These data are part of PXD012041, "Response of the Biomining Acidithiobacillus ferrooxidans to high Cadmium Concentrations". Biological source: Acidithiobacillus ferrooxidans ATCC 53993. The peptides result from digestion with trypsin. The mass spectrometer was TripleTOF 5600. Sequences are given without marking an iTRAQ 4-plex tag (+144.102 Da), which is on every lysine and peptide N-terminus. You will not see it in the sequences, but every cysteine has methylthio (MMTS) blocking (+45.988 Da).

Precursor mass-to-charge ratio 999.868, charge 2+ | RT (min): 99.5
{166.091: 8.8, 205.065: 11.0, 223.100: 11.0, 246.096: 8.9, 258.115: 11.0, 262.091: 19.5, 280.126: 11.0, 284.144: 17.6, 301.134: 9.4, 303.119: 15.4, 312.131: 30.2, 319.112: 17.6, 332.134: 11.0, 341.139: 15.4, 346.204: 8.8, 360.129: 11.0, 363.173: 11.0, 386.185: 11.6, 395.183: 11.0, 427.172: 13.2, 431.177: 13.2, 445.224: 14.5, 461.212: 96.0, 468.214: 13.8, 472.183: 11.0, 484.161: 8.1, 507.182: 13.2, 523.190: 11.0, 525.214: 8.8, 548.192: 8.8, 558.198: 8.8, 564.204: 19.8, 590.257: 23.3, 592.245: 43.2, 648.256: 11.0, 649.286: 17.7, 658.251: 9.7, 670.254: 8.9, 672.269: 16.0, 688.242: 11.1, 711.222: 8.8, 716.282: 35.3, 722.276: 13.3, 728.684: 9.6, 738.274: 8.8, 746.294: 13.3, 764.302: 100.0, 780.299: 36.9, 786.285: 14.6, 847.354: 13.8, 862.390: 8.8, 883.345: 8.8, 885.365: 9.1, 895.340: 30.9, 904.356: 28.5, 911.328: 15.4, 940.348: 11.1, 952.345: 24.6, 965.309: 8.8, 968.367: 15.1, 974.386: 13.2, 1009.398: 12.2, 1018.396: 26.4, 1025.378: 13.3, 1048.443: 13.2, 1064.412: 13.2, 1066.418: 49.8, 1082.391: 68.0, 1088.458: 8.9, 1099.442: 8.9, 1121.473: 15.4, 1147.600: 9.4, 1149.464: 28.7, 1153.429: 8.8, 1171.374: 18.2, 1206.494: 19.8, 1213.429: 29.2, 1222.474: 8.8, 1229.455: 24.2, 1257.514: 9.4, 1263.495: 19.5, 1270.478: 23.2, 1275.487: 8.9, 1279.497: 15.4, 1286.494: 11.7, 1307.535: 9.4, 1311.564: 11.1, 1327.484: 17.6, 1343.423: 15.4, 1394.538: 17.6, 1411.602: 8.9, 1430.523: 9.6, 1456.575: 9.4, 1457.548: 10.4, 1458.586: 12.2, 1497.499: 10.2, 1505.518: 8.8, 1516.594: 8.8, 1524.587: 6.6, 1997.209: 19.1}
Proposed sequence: SGGDMGDM(ox)GGGMGGM(ox)GGMGGF
Estimated probability: 70%
Alternative assignments: SGGDMGDM(ox)GGGMGGMGGM(ox)GGF [25%]
Protein match: Chaperonin GroEL (groEL, B5EN19) | Organism: Acidithiobacillus ferrooxidans | Neutral mass: 1997.721 Da
What each peak is, taking the likeliest candidate: 764.30 b7 | 461.21 b4 | 1082.39 b11 | 592.25 b5 | 1213.43 b12 | 904.36 b9-CH4SO | 1018.40 b11-CH4SO | 1270.48 b13 | 649.29 b6 | 1327.48 b14 | 911.33 b8 | 968.37 b9 | 786.29 y9 | 746.29 b7-H2O | 1025.38 b10 | 280.13 y3 | 525.21 y6 | 883.35 a8